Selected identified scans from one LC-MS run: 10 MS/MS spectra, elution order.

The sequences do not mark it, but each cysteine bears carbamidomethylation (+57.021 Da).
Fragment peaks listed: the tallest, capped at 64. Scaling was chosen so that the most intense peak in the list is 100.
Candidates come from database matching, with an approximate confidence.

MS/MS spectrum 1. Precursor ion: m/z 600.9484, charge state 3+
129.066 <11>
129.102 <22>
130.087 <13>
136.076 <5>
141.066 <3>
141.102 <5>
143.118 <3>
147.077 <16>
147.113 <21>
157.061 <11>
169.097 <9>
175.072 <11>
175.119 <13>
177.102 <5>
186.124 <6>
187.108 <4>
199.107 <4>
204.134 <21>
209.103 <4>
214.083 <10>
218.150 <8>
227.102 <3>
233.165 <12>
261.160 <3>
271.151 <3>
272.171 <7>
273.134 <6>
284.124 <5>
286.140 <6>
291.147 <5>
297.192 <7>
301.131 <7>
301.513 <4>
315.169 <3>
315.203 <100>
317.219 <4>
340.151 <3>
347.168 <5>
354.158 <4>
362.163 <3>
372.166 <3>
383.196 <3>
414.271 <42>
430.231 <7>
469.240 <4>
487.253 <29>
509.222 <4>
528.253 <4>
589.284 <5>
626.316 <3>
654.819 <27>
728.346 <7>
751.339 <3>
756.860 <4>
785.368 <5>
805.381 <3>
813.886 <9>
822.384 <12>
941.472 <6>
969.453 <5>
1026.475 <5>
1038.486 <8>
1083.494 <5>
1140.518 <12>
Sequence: SSGGGFGGRPGPGQN(+0.98)GPEGK
Match probability: 98%
PTMs: deamidation on N15
Molecular formula: C74H113N25O28
Precursor mass error: +2.6 ppm
Intensity explained: 42%
Order not fixed by the main ion series: G8-R9, P10-N15, P17-E18
Peak labels: y5+ 487.25 | y14++ 654.82 | y1-H2O+ 129.10 | y2+ 204.13 | y1+ 147.11 | a2+ 147.08 | y1-NH3+ 130.09 | b2+ 175.07 | b2-H2O+ 157.06 | b3-H2O+ 214.08 | y18++ 813.89 | y11+ 1038.49 | y15++ 728.35 | y4+ 430.23 | y2-H2O+ 186.12 | int GPE 284.12 | y12-NH3++ 589.28 | y17++ 785.37 | y2-NH3+ 187.11 | y16++ 756.86 | y5-H2O+ 469.24 | int GGR 271.15 | y18-NH3++ 805.38 | y3-H2O+ 315.17 | y13++ 626.32

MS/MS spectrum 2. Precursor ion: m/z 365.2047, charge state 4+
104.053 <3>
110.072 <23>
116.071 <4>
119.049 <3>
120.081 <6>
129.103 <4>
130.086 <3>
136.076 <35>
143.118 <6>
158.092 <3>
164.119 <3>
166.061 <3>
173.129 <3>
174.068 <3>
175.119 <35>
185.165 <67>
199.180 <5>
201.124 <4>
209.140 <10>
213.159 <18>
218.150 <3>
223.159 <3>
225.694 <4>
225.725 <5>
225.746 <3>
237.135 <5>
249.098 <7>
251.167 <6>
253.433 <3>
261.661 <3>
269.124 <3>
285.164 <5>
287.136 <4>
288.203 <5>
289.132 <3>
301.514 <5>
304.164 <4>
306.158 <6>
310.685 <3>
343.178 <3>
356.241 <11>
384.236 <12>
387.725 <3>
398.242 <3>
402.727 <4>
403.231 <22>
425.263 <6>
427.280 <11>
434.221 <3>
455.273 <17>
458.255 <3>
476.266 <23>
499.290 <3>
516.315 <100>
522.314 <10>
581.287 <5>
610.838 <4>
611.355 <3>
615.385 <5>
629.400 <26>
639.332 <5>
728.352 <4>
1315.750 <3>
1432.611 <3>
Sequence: HVGGRLPSMPHIR picked at isotope +1
Match probability: 99%
PTMs: none
Molecular formula: C63H105N23O15S
Intensity explained: 22%
Source protein: 3-phosphoshikimate 1-carboxyvinyltransferase (aroA, A0ABY6IEF2)
Location: 211-223
Taxon: Streptomyces peucetius
Order not fixed by the main ion series: H1-V2, G3-L6, P7-S8
Peak labels: y1+ 175.12 | imm H 110.07 | b8++ 13C 403.23 | a2+ 209.14 | y4+ 522.31 | y3+ 425.26 | b2+ 237.14 | y2+ 288.20 | y11++ 610.84 | b8++ 402.73 | imm M 104.05 | y4++ 261.66 | y1-NH3+ 158.09 | b6++ 310.69

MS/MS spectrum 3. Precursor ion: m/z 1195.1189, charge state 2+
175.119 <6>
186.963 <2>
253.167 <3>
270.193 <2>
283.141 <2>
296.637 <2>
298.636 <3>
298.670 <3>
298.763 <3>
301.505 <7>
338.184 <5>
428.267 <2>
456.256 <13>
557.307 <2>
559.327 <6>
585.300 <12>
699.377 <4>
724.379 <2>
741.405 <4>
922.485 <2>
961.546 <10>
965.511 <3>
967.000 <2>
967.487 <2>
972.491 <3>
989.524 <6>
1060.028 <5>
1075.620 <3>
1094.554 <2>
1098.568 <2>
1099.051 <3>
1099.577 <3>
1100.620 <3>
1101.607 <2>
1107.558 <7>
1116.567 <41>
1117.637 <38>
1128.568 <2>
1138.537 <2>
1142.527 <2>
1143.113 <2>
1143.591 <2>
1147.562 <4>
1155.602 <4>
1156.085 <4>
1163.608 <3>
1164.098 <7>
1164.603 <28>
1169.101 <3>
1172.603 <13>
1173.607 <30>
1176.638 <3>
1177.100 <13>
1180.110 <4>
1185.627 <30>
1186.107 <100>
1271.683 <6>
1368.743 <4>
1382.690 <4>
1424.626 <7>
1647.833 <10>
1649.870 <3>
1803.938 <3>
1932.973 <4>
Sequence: LRGEERPTGQFQPGQQGLFSR picked at isotope +1
Match probability: 90%
PTMs: none
Molecular formula: C103H162N34O32
Intensity explained: 45%
Source protein: Chaperone protein DnaJ (dnaJ, A0ABY6I510)
Location: 350-370
Taxon: Streptomyces peucetius
Order not fixed by the main ion series: L1-R2, G3-E4, P7-Q12, P13-S20
Peak labels: precursor-NH3++ 1186.11 | precursor-H2O++ 1185.63 | b4+ 456.26 | b5+ 585.30 | y15+ 1647.83 | b20++ 1107.56 | y1+ 175.12 | y9+ 989.52 | y19++ 1060.03 | b12-NH3+ 1382.69 | b6+ 741.41 | y17+ 1932.97 | b20-NH3++ 1099.05 | y16+ 1803.94 | y10-H2O+ 1099.58 | b2-NH3+ 253.17 | y9-NH3+ 972.49 | a4+ 428.27 | b6-NH3+ 724.38 | y17++ 967.00 | b8-NH3+ 922.49 | b20-H2O++ 1098.57 | int QPG 283.14 | a5+ 557.31 | b2+ 270.19

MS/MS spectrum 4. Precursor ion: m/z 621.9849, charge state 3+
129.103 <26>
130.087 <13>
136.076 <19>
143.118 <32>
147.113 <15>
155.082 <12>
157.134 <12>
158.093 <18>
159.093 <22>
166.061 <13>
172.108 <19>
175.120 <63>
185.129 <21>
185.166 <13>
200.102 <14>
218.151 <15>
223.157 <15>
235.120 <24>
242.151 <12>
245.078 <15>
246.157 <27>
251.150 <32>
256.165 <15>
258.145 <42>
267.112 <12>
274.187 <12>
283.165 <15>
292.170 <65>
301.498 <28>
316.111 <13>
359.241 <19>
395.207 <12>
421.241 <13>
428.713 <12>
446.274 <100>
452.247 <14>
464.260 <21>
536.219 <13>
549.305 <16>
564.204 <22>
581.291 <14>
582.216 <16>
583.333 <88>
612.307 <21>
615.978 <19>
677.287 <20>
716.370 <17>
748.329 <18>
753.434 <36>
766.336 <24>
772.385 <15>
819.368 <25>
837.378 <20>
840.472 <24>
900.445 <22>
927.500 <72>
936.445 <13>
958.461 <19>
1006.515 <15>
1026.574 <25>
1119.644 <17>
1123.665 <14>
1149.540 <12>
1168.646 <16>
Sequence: EDAEHLAAVSSGLHSLAR picked at isotope +1
Match probability: 99%
PTMs: none
Molecular formula: C78H127N25O28
Intensity explained: 67%
Source protein: Roadblock/LC7 domain-containing protein (OGH68_34595, A0ABY6IGF1)
Location: 43-60
Taxon: Streptomyces peucetius
Order not fixed by the main ion series: E1-D2, E4-H5, G12-L13
Peak labels: y4+ 446.27 | y5+ 583.33 | y9+ 927.50 | y5++ 292.17 | y1+ 175.12 | int AVS 258.15 | y7+ 753.43 | int HL 251.15 | y2+ 246.16 | b8-H2O+ 819.37 | y10+ 1026.57 | y8+ 840.47 | b7+ 766.34 | b5-H2O+ 564.20 | int LA 185.13 | y9++ 464.26 | b6-H2O+ 677.29 | b8+ 837.38 | y3+ 359.24 | precursor-NH3+++ 615.98 | y1-NH3+ 158.09 | b7-H2O+ 748.33 | y12+ 1168.65 | y11++ 549.31 | b5+ 582.22 | b2+ 245.08 | y5-H2O++ 283.17 | int HL-CO 223.16 | int LAA 256.17 | b9+ 936.45 | b3+ 316.11 | int LA-CO 157.13 | int EH 267.11 | int SGLH 395.21 | int AAV 242.15

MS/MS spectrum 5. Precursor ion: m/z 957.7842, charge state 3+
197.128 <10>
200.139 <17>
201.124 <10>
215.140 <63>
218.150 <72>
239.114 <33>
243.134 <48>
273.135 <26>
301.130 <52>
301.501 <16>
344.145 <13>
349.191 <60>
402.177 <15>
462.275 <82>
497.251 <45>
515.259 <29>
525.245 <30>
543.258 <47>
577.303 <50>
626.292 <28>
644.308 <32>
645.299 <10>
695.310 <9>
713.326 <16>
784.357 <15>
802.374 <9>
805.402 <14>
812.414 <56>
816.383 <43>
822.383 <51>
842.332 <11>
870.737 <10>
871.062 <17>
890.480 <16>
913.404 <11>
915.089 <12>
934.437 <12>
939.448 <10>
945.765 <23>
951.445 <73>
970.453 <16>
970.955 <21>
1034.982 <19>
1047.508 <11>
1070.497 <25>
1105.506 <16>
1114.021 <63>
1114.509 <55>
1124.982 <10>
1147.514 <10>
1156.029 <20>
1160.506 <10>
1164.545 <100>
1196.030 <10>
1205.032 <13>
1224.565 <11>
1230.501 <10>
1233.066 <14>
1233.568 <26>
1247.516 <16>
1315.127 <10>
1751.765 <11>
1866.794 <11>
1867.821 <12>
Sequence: ELYHTSAESNN(+0.98)GRFSNKEIDDLMAK picked at isotope +1
Match probability: 90%
PTMs: deamidation on N11
Molecular formula: C121H188N34O45S
Intensity explained: 78%
Order not fixed by the main ion series: E1-L2, S9-N11, G12-E18, I19-D20, A24-K25
Peak labels: y21++ 1164.55 | y4+ 462.28 | precursor-H2O+++ 951.45 | y2+ 218.15 | a2+ 215.14 | y20++ 1114.02 | y3+ 349.19 | y14++ 812.41 | int YH 301.13 | y22+++ 822.38 | y5+ 577.30 | b2+ 243.13 | b4+ 543.26 | int HT 239.11 | b5+ 644.31 | b4-H2O+ 525.25 | a4+ 515.26 | b5-H2O+ 626.29 | y22++ 13C 1233.57 | int YH-CO 273.14 | y19++ 1070.50 | y17++ 13C 970.96 | y21-NH3++ 1156.03 | y18++ 1034.98 | y2-H2O+ 200.14 | b11+ 1247.52 | y20-NH3++ 1105.51 | y17++ 970.45 | b6-H2O+ 713.33 | int YHT 402.18 | b7-H2O+ 784.36 | y22++ 1233.07 | y7+ 805.40 | b21++ 1205.03 | int IDD 344.15 | b8-H2O+ 913.40 | y22-NH3++ 1224.57 | b21-H2O++ 1196.03 | y2-NH3+ 201.12 | b11-NH3+ 1230.50 | b20++ 1147.51 | b7+ 802.37

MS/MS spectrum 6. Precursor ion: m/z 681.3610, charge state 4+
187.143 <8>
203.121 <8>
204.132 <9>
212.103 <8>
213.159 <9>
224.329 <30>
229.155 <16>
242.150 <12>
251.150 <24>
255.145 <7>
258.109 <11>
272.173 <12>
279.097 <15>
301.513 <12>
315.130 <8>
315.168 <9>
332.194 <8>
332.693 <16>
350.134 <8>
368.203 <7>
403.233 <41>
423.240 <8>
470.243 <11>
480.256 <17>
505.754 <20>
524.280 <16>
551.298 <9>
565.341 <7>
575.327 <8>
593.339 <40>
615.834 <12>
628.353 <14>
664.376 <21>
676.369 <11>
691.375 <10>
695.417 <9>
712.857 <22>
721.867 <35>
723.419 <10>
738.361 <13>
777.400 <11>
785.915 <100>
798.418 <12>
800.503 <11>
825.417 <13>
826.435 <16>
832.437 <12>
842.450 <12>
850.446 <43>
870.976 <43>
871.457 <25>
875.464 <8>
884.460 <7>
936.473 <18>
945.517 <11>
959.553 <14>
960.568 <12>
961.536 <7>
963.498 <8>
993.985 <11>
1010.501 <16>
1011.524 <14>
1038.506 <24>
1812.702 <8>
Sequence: HLTAGLAADMGLPDESRADLLGRVDK picked at isotope +1
Match probability: 90%
PTMs: none
Molecular formula: C115H193N35O39S
Intensity explained: 44%
Order not fixed by the main ion series: H1-L2, T3-A4, P13-D19, L20-K26
Peak labels: y14++ 785.92 | b9+ 850.45 | y16++ 870.98 | b6+ 593.34 | b11+ 1038.51 | b2+ 251.15 | b7+ 664.38 | y17++ 936.47 | b5+ 480.26 | b7++ 332.69 | y14+++ 524.28 | y15++ 842.45 | int AGL 242.15 | b9-H2O+ 832.44 | y7+ 800.50 | y14-NH3++ 777.40 | y18++ 993.99 | int AAD 258.11 | b6-H2O+ 575.33 | b4+ 423.24

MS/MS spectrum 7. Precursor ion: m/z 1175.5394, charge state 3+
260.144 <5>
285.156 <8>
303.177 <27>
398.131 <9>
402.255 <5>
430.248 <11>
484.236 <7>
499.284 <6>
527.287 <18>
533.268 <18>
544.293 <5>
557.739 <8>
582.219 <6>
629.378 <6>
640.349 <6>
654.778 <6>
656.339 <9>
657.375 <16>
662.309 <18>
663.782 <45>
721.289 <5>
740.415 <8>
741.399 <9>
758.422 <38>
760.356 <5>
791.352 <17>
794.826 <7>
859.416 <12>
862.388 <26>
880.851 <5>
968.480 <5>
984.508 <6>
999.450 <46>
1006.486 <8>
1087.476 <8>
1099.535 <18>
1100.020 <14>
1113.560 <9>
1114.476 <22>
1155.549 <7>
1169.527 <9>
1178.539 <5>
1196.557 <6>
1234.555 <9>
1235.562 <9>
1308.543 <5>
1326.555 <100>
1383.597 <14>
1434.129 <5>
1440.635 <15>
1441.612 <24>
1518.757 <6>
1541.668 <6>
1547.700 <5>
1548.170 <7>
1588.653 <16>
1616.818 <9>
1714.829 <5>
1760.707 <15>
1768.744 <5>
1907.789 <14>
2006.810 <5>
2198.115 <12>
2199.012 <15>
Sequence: KMGINLTPEEKFEVFGDFDPDDHAEETEQR picked at isotope +1
Match probability: 99%
PTMs: none
Molecular formula: C153H227N39O55S
Intensity explained: 74%
Order not fixed by the main ion series: K1-M2, G3-I4, P8-E9, K11-E13, G16-D17, P20-D21, T27-E28, Q29-R30
Peak labels: y11+ 1326.56 | y8+ 999.45 | y11++ 663.78 | b7+ 758.42 | y2+ 303.18 | y7+ 862.39 | y9+ 1114.48 | y5+ 662.31 | b19++ 1099.54 | y4+ 533.27 | y6+ 791.35 | y13+ 1588.65 | b6+ 657.38 | y15+ 1760.71 | y16+ 1907.79 | y23++ 1383.60 | b4+ 430.25 | precursor-NH3+++ 1169.53 | b7-NH3+ 741.40 | b14+ 1616.82 | b10+ 1113.56 | int GIN 285.16 | b7-H2O+ 740.42 | y9++ 557.74 | int PEEK 484.24 | y13++ 794.83 | y11-H2O++ 654.78 | b21-H2O++ 1196.56 | b6-NH3+ 640.35 | b9+ 984.51 | a6+ 629.38 | b5+ 544.29 | y26++ 1547.70 | y24++ 1434.13 | a4+ 402.26 | int PEEKFE 760.36 | y12++ 721.29 | b2+ 260.14 | b17++ 968.48 | y11-H2O+ 1308.54 | y15++ 880.85 | y17+ 2006.81

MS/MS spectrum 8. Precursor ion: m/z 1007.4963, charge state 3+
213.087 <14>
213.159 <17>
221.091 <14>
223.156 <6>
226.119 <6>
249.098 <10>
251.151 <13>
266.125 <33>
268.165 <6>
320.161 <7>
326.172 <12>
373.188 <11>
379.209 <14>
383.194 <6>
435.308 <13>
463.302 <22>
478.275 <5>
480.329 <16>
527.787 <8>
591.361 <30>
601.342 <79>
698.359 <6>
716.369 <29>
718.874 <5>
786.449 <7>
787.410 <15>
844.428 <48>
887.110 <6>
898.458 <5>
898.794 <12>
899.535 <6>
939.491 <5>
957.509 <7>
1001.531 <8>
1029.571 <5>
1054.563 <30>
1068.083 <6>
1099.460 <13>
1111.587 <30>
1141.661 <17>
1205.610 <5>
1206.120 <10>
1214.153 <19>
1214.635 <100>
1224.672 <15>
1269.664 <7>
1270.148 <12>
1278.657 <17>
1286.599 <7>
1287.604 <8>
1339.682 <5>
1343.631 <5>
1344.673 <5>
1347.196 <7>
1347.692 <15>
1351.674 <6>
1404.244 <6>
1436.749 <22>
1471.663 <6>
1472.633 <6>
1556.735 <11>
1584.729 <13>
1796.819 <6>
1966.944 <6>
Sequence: GYVCENYGRPFQLPDLGPIGAN(+0.98)GLANAR
Match probability: 99%
PTMs: deamidation on N22
Molecular formula: C133H202N38O41S
Precursor mass error: +2.0 ppm
Intensity explained: 47%
Order not fixed by the main ion series: G1-Y2, C4-Y7, G8-R9, P10-Q12, G23-R28
Peak labels: y6+ 601.34 | y9+ 844.43 | y12+ 1111.59 | y11+ 1054.56 | y7+ 716.37 | y15+ 1436.75 | y13+ 1224.67 | y8+ 787.41 | b2+ 221.09 | int PD 213.09 | b13+ 1584.73 | b9+ 1099.46 | int LPD 326.17 | int PFQ 373.19 | a13+ 1556.74 | y11++ 527.79 | y10+ 957.51 | b3+ 320.16 | b24-H2O++ 1286.60 | int LGP 268.17 | b12+ 1471.66 | b15+ 1796.82 | b17+ 1966.94 | y21++ 1068.08 | int PDLG 383.19 | y15++ 718.87 | y14+ 1339.68

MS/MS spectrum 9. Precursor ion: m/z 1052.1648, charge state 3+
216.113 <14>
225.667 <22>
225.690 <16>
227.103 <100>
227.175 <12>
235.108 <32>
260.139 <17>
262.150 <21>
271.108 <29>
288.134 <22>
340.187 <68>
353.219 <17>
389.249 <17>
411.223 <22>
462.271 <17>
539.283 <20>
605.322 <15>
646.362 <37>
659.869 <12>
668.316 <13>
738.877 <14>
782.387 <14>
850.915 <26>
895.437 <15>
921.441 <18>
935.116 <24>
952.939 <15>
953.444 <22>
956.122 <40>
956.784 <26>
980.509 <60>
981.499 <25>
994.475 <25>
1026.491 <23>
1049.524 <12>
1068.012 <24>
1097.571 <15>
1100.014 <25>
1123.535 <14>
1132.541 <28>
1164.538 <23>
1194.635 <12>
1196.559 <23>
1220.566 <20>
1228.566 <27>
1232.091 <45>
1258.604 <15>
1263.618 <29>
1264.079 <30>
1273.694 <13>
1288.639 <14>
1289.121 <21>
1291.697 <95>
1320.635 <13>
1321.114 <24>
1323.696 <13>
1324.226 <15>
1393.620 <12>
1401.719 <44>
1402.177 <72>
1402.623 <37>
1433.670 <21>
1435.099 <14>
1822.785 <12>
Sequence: WTPELAQEFFGM(+15.99)HSGRPADFVESELTR picked at isotope +1
Match probability: 99%
PTMs: oxidation on M12
Molecular formula: C141H205N37O44S
Intensity explained: 46%
Source protein: DUF885 domain-containing protein (OGH68_04940, A0ABY6I1W2)
Location: 476-502
Taxon: Streptomyces peucetius
Order not fixed by the main ion series: W1-T2, P3-E4, G11-M12, G15-R16, P17-D19, F20-E22, S23-E24, L25-R27
Peak labels: int PEL 340.19 | y8+ 980.51 | y22-CH4SO++ 1232.09 | y12-H2O+ 1401.72 | y25+++ 956.12 | y22++ 1264.08 | y11+ 1263.62 | y20-CH4SO++ 1132.54 | y21++ 1228.57 | y15++ 850.92 | y18-CH4SO++ 994.48 | y19++ 1100.01 | y19-CH4SO++ 1068.01 | y21-CH4SO++ 1196.56 | y20++ 1164.54 | y18++ 1026.49 | int PELA 411.22 | y17++ 13C 953.44 | b2+ 288.13 | y25++ 1433.67 | int PELAQ 539.28 | y3+ 389.25 | a2+ 260.14 | y17++ 952.94 | y5+ 605.32 | y13++ 738.88 | y14++ 782.39 | y23++ 1320.64

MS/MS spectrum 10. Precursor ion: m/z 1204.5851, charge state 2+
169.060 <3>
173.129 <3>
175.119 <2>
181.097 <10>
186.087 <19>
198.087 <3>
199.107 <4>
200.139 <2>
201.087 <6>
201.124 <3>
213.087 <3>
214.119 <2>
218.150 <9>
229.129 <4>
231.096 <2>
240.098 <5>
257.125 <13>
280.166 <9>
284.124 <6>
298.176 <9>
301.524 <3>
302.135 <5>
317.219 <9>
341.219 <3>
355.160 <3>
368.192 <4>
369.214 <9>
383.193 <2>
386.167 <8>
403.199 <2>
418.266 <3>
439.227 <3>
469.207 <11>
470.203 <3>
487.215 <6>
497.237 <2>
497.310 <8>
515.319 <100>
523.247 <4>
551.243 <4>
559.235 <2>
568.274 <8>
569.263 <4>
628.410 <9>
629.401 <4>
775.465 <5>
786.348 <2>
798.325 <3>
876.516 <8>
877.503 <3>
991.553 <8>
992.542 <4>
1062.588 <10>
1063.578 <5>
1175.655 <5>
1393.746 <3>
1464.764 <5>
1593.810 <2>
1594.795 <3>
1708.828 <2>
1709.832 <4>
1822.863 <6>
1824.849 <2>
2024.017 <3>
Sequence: NAAETVNDEAW(+31.99)LADTFIPTVAK
Match probability: 90%
PTMs: dioxidation on W11
Molecular formula: C106H162N26O38
Precursor mass error: +0.5 ppm
Intensity explained: 84%
Order not fixed by the main ion series: N1-A2, A21-K22
Peak labels: y5+ 515.32 | b2+ 186.09 | b3+ 257.13 | b5-H2O+ 469.21 | int PT-H2O 181.10 | y10+ 1062.59 | y3+ 317.22 | int PTVA 369.21 | y2+ 218.15 | y6+ 628.41 | int PTV-H2O 280.17 | int PTV 298.18 | b6-H2O+ 568.27 | y9+ 991.55 | y5-H2O+ 497.31 | b4+ 386.17 | y8+ 876.52 | y16+ 1822.86 | int AE 201.09 | b5+ 487.22 | int AET-H2O 284.12 | y13+ 1464.76 | b3-NH3+ 240.10 | y7+ 775.47 | y11+ 1175.66 | int AET 302.14 | b6-NH3+ 569.26 | a3+ 229.13 | int PT 199.11 | y15+ 13C 1709.83 | y4+ 418.27 | y12+ 1393.75 | b2-NH3+ 169.06 | int ET-H2O 213.09 | b8-NH3+ 798.33 | y2-NH3+ 201.12 | y15+ 1708.83 | int ET 231.10 | y14+ 1593.81 | int VN 214.12 | int AW(+31.99)L 403.20 | y2-H2O+ 200.14

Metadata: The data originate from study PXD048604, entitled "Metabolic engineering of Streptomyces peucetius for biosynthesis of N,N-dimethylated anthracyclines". Species sampled: Streptomyces peucetius subsp. caesius. The peptides result from digestion with trypsin. Tandem mass spectra were obtained on Q Exactive HF by means of HCD fragmentation.